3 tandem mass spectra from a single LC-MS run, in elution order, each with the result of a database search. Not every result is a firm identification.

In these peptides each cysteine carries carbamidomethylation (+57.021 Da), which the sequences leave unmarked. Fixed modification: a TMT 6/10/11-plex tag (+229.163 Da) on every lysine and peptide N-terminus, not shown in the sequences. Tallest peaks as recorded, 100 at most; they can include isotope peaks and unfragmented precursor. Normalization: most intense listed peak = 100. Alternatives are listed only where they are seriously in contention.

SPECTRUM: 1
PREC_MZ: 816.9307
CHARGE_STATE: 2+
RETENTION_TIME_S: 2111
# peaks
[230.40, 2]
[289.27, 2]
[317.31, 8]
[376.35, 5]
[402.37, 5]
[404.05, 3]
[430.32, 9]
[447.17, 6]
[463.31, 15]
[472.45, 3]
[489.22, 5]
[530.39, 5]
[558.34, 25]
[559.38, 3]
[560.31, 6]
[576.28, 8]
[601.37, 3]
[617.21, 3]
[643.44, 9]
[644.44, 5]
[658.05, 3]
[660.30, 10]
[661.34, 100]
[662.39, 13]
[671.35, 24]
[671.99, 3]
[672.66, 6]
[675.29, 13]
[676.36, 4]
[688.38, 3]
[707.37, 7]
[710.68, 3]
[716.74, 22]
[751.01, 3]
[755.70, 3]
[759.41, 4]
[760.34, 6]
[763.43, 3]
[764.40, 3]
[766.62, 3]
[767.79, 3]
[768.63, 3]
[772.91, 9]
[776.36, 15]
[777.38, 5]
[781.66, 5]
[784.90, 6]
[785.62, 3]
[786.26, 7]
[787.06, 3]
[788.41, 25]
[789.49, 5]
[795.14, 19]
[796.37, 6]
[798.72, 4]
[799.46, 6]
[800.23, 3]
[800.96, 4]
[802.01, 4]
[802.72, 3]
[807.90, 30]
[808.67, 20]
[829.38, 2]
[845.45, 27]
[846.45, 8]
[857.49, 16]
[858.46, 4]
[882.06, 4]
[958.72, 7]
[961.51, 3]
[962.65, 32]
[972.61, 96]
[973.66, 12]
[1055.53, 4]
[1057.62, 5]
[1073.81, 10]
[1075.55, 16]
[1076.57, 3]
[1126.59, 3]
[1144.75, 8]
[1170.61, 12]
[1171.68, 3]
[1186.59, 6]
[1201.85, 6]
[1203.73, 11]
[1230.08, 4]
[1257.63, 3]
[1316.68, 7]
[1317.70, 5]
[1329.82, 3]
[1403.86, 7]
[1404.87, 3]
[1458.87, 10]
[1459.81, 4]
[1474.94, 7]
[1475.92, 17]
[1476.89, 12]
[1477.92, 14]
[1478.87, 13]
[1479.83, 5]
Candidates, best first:
1. SLQLWDTAGQER - confident
Formula: C68[13C]4H114N19[15N]O23
Matched peaks:
y6 661.34
b6 972.61
y8 962.65
parent-H2O^2+ 807.90
b3 558.34
b4 671.35
y9 1075.55
b5 857.49
y7 776.36
y6 iso1 662.39
b6 iso1 973.66
y10 1203.73
b11 1458.87
a4 643.44
b2 430.32
b1 317.31
b8 1144.75
y11 1316.68
y10-NH3 1186.59
y5 560.31
y7 iso1 777.38
a2 402.37
y4 489.22
y11 iso1 1317.70
a3 530.39
b11 iso1 1459.81
y7-NH3 759.41
b5 iso1 858.46
b7-H2O 1055.53
b10 1329.82
b3 iso1 559.38
y9 iso1 1076.57
b8-H2O 1126.59
a1 289.27

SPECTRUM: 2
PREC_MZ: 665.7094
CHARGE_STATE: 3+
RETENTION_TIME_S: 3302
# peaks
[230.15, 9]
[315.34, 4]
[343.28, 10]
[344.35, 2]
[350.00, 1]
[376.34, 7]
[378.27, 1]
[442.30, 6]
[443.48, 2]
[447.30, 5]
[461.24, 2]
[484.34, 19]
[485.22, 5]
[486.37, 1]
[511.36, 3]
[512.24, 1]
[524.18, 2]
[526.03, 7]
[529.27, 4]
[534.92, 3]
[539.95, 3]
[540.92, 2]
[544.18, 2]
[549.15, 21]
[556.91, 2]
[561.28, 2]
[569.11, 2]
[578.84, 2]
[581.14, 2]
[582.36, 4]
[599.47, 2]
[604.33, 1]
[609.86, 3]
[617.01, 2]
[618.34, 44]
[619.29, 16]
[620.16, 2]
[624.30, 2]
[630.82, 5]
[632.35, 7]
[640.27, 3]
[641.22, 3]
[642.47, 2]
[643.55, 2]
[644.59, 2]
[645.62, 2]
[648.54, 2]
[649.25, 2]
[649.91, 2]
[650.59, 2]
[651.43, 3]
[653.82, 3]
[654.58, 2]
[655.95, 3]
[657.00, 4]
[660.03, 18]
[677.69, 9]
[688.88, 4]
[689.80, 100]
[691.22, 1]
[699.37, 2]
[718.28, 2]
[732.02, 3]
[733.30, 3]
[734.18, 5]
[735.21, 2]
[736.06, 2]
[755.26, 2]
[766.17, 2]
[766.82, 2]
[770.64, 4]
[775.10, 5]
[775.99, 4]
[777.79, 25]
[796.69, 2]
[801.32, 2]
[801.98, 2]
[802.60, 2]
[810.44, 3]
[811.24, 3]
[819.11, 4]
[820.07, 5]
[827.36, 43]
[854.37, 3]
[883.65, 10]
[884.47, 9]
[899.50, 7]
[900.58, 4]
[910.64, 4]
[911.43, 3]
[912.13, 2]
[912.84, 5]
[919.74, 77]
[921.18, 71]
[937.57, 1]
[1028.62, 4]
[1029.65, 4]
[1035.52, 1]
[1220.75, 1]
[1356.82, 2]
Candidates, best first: no confident match

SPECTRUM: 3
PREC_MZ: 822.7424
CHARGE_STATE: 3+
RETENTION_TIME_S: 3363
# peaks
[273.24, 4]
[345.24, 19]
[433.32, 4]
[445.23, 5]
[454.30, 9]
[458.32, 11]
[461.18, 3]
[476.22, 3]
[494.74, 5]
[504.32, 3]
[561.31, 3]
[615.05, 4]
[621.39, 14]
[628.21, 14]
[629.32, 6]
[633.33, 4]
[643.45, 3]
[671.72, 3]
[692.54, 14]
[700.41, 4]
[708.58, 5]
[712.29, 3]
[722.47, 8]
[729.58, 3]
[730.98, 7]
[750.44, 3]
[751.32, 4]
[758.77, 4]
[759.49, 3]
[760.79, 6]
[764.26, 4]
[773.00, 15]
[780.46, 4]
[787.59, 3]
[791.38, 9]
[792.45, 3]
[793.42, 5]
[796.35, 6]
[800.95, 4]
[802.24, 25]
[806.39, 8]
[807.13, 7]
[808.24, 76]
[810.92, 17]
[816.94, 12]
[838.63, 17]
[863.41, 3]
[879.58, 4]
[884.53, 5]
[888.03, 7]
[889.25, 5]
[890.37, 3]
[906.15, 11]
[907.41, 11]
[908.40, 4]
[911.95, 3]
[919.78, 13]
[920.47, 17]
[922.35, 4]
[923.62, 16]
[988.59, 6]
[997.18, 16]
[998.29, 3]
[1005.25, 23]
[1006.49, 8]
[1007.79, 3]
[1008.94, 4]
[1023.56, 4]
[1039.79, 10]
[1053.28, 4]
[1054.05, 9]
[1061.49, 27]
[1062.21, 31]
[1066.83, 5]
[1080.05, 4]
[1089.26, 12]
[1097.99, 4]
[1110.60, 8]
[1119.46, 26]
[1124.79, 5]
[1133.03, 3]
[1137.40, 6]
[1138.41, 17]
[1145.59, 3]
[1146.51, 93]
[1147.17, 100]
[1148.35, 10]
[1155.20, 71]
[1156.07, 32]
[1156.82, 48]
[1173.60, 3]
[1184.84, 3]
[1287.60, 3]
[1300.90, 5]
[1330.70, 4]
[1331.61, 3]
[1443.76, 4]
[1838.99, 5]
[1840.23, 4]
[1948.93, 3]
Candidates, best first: no confident match

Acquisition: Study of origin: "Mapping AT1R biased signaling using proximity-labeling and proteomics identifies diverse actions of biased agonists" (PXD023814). The specimen is from Homo sapiens. Sample conditions: material: cells (streptavidin-enriched proximity-labeled proteins); genotype: doxycycline-inducible AT1R-APEX overexpression; extract: biotin-streptavidin enrichment; method: TMT multiplexed labeling, Orbitrap. Cleaved with trypsin. The fragments were produced by CID. Fragment masses are of low resolution, good to about 0.5 m/z.